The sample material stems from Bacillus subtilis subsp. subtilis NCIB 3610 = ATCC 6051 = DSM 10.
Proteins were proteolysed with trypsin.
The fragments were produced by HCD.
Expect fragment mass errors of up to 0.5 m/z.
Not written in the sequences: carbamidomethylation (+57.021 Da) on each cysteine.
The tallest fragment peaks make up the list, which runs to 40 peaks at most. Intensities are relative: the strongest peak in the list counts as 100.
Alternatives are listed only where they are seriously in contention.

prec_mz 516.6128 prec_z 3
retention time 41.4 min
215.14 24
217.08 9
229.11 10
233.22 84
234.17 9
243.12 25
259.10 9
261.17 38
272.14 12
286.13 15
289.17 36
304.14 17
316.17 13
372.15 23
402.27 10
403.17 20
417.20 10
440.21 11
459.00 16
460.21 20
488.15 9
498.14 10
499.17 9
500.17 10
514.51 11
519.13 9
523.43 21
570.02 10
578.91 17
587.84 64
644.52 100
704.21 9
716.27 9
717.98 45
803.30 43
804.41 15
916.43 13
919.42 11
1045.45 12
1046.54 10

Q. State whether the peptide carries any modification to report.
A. No modification to report.

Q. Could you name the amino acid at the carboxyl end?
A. K, that is, lysine.

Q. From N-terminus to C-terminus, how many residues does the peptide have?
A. Residue count: 12.

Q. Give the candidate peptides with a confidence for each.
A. LFLEEISEFHRK, confident

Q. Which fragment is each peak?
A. 644.52: y10^2; 233.22: a2; 587.84: y9^2; 717.98: y11^2; 803.30: y6; 261.17: b2; 243.12: b2-H2O; 523.43: y8^2; 578.91: y9-H2O^2; 459.00: y7^2; 804.41: y6 iso1; 286.13: y2-NH3; 916.43: y7; 1045.45: y8; 440.21: y3; 402.27: y6^2; 417.20: b7^2; 716.27: y5

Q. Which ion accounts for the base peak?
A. Peak m/z 644.52 -> y10^2: the last 10 residues (LEEISEFHRK), charge 2+.

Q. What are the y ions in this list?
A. y3, y5, y6, y7, y8, y9, y10 and y11.

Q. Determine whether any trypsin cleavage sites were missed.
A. Total missed: 1 (after R11).